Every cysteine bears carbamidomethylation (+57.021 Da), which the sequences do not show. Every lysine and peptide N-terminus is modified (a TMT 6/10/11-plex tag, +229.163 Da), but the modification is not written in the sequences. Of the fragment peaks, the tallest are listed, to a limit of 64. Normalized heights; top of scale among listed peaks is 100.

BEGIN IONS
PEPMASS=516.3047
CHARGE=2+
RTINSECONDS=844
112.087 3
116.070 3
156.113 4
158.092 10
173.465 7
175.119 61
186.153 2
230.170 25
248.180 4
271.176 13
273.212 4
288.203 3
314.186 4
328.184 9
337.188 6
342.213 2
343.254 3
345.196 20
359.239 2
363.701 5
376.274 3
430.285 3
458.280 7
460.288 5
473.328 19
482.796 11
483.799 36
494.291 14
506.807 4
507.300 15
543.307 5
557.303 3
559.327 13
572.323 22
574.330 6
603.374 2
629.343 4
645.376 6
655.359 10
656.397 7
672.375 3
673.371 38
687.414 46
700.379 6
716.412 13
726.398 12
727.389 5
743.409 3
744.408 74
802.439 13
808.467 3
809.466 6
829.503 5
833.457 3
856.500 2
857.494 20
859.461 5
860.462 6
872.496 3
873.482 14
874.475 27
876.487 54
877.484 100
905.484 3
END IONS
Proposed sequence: DLNTAIR, near certain, 99%
Mods: only the fixed ones | Elemental formula: C41[13C]4H79N12[15N]O14 | Calculated mass: 1030.5974 Da | Precursor error: -2.5 ppm | Matched intensity: 49% | Backbone bonds with an ion: 6 of 6 | Protein: aldehyde dehydrogenase (NAD(+)) (CTHT_0006570, G0RYG1) | Location: 525-531 | Protein's organism: Chaetomium thermophilum | Neutral mass: 1030.595 Da | Stretches of unproven order: none
Fragment assignments: 744.408 b5, 175.119 y1, 687.414 y6, 673.371 b4, 230.170 intact tag, 572.323 b3, 345.196 b1, 857.494 b6, 507.300 parent-H2O++, 271.176 y2-NH3, 716.412 a5, 726.398 b5-H2O, 158.092 y1-NH3, 655.359 b4-H2O, 458.280 b2, 645.376 a4, 574.330 y5, 460.288 y4, 430.285 a2, 557.303 y5-NH3, 112.087 imm. R-NH3, 288.203 y2, 342.213 y3-NH3, 359.239 y3

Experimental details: Species sampled: Thermochaetoides thermophila. Digest: trypsin. Fragment spectra were generated by HCD and measured on Q Exactive Plus.